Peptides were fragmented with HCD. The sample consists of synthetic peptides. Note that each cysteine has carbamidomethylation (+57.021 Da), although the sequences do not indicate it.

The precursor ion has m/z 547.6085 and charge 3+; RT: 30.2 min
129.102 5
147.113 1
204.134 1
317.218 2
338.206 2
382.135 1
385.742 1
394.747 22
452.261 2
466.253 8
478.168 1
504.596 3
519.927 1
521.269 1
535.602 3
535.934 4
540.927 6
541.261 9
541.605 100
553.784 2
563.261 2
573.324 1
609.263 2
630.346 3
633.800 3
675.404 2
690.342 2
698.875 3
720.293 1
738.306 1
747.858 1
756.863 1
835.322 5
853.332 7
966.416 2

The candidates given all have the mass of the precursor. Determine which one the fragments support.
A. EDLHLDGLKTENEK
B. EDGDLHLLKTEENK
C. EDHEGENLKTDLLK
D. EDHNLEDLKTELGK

D = EDHNLEDLKTELGK. Matched b and y ion counts: 3 for A, 3 for B, 5 for C and 16 for D.

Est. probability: 0.99
Peaks accounted for: y1-H2O at 129.102, y1 at 147.113, y2 at 204.134, y3 at 317.218, y6^2 at 338.206, b3 at 382.135, y7-H2O^2 at 385.742, y7^2 at 394.747, y8^2 at 452.261, y12^3 at 466.253, b4-H2O at 478.168, y13^3 at 504.596, precursor-H2O^3 at 541.605, y10^2 at 573.324, b5 at 609.263, y11^2 at 630.346, y6 at 675.404, y12^2 at 698.875, b6-H2O at 720.293, b6 at 738.306, b13^2 at 747.858, b7-H2O at 835.322, b7 at 853.332, b8 at 966.416